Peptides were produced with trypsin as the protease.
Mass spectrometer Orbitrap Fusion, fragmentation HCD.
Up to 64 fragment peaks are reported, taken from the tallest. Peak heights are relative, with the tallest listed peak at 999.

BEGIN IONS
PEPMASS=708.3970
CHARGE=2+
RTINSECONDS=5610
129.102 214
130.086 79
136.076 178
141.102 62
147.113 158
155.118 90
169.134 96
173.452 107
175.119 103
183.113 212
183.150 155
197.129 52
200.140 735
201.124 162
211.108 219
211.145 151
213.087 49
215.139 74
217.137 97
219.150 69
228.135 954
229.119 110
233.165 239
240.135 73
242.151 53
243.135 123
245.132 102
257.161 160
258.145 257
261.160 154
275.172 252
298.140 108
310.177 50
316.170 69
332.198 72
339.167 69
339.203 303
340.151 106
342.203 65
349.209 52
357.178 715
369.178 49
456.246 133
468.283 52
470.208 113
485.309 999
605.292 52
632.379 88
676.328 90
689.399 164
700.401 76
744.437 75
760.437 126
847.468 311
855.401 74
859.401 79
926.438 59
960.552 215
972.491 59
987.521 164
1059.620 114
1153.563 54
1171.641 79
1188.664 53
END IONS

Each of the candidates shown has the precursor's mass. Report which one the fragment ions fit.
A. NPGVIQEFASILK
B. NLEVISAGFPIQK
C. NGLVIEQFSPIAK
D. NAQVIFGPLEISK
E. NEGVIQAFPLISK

B, that is, NLEVISAGFPIQK.

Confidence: 0.99
Identified fragments: y1-H2O+ 129.102, y1-NH3+ 130.086, y1+ 147.113, internal-IS-H2O 183.113, internal-PI-CO 183.150, a2+ 200.140, internal-IS 201.124, b2-NH3+ 211.108, internal-PI 211.145, internal-LE-CO 215.139, b2+ 228.135, internal-EV 229.119, internal-IQ 242.151, internal-LE 243.135, y2-H2O+ 257.161, y2-NH3+ 258.145, y2+ 275.172, b3-H2O+ 339.167, internal-PIQ 339.203, b3-NH3+ 340.151, internal-LEV 342.203, b3+ 357.178, b4+ 456.246, y4-NH3+ 468.283, y4+ 485.309, y5+ 632.379, y6+ 689.399, y7+ 760.437, y8+ 847.468, y9+ 960.552, y10+ 1059.620, y11-NH3+ 1171.641, y11+ 1188.664